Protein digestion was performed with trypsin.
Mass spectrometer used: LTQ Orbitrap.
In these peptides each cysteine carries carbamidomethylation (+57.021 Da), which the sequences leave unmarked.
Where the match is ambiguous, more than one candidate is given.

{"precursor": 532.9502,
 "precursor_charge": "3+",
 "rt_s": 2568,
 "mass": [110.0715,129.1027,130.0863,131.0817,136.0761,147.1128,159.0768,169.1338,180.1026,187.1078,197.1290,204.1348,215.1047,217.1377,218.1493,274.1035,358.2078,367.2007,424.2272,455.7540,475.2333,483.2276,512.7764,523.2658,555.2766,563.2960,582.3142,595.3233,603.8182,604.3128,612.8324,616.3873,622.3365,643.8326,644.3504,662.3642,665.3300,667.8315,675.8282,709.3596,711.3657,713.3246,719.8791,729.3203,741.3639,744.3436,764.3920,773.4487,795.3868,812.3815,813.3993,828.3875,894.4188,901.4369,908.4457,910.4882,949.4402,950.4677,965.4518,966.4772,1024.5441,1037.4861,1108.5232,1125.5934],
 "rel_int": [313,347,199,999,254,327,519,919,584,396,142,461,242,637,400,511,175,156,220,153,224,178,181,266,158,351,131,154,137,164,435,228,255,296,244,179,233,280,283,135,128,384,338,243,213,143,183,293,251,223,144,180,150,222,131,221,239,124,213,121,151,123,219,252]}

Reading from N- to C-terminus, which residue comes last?
The residue is lysine (K).

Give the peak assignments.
{"147.1128": "y1", "218.1493": "y2", "773.4487": "y7", "910.4882": "y8", "455.7540": "y8^2", "1024.5441": "y9", "512.7764": "y9^2", "1125.5934": "y10", "563.2960": "y10^2", "612.8324": "y11^2", "662.3642": "y12^2", "719.8791": "y13^2", "159.0768": "b2", "274.1035": "b3", "129.1027": "y1-18", "130.0863": "y1-17", "603.8182": "y11-18^2", "604.3128": "y11-17^2", "711.3657": "y13-17^2", "555.2766": "b6-18", "131.0817": "a2", "110.0715": "H immonium"}

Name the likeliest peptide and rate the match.
  SADVVTNHELEALAK: highly likely

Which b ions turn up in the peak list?
b2 and b3.

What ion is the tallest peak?
Ion a2 is the peak at m/z 131.0817: the first 2 residues (SA), charge 1+, minus CO.

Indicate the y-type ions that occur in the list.
y1, y2, y7, y8, y9, y10, y11, y12 and y13.

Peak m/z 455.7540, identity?
At m/z 455.7540 the ion is y8^2, which denotes the last 8 residues (HELEALAK), charge 2+.